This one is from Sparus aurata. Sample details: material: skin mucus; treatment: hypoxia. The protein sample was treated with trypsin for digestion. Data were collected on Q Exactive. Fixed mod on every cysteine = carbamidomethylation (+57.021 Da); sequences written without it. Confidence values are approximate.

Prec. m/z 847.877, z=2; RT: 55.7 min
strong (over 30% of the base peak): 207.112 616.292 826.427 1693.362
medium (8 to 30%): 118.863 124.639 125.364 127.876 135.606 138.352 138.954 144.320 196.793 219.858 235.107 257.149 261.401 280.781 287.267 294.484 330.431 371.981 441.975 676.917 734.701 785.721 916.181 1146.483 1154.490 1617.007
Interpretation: SFVSQCCPLPEQDK - 90%
Chemical formula: C71H111N19O25S2; Theoretical neutral mass: 1693.7440 Da; Matched intensity: 36%; Bonds covered: 4 of 13; Protein: Extracellular matrix protein 1b (LOC115567919, A0A671X3S3); Position in protein: 431-444; Species: Sparus aurata
Fragment assignments: 616.292 y5+, 826.427 y7+ +PL, 1146.483 y9+ +CC, 235.107 b2+ +SF, 207.112 a2+